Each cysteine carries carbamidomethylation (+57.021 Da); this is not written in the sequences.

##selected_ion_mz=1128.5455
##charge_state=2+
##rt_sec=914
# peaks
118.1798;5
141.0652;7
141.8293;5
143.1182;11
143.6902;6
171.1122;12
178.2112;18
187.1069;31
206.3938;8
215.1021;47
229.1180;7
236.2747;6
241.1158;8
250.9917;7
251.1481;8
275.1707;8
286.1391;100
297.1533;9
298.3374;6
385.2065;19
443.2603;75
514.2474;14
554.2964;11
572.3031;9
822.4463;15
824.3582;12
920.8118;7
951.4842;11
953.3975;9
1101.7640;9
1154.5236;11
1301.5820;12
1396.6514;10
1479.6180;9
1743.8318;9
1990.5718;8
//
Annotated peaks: 275.17 [y2], 443.26 [y4], 572.30 [y5], 822.45 [y7], 951.48 [y8], 215.10 [b2], 286.14 [b3], 385.21 [b4], 514.25 [b5], 554.30 [y5-H2O], 187.11 [a2], 143.12 [int. VA-CO], 171.11 [int. VA], 229.12 [int. VE], 251.15 [int. HL], 297.15 [int. PAQ]
Peptide: DVAVEFSLEEWEHLEPAQK 99%
Molecular formula: C102H150N24O34
Theoretical neutral mass: 2255.0746 Da
Error: +0.8 ppm
Bond coverage: 9 of 18
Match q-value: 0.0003
Residues the ladder does not order: D1-V2, F6-W11, H13-L14, P16-A17, Q18-K19

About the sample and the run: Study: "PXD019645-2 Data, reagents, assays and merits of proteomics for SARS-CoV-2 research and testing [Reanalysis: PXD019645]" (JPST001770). The digestion used trypsin. The instrument was Orbitrap Fusion Lumos.